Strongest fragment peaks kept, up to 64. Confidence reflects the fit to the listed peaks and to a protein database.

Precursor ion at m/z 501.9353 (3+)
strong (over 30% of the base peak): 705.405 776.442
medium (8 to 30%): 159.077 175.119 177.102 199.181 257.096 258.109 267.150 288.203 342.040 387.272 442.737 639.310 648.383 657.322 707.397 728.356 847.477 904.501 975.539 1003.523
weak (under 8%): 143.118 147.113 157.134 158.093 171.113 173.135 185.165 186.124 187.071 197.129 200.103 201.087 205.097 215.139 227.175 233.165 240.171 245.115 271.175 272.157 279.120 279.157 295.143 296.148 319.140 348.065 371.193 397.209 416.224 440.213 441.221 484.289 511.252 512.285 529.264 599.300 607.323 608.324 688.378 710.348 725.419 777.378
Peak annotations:
- y(1), 175.12
- y(2), 288.20
- y(3), 387.27
- y(5), 648.38
- y(6), 705.41
- y(7), 776.44
- y(8), 847.48
- y(9), 904.50
- y(10), 975.54
- b(2), 159.08
- b(3), 272.16
- b(6), 529.26
- b(8), 657.32
- b(9), 728.36
- y(1)-NH3, 158.09
- y(2)-NH3, 271.18
- y(4)-NH3, 484.29
- y(6)-NH3, 688.38
- b(5)-H2O, 440.21
- b(6)-H2O, 511.25
- b(8)-H2O, 639.31
- b(9)-H2O, 710.35
- internal-LG-CO, 143.12
- internal-LG, 171.11
- internal-GF-CO, 177.10
- internal-GE, 187.07
- internal-AAG, 200.10
- internal-EA, 201.09
- internal-GF, 205.10
- internal-GEA, 258.11
- internal-GFN, 319.14
- internal-ALGE, 371.19
Leading candidate: SALGEAAGAAGFNVLR, probability 0.99
Modifications: none; Calculated mass: 1502.7841 Da; Taxon: Mus musculus

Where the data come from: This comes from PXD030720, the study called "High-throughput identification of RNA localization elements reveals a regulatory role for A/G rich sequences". Organism: Mus musculus. Desthiobiotinylated in vitro transcribed RNA probes on streptavidin beads incubated with differentiated CAD or N2a cell lysate; eluates TCA-precipitated, microwave-assisted trypsin digestion; nanoAcquity UPLC with Q Exactive, HCD; MaxQuant label-free. Conditions of this sample: material: RNA pull-down eluate from differentiated neuronal cell lysate; extract: desthiobiotinylated RNA affinity purification. Proteolytic enzyme: trypsin. The instrument in this experiment was Q Exactive HF. Processing: isotope clusters collapsed and converted to charge 1; other peaks left as measured.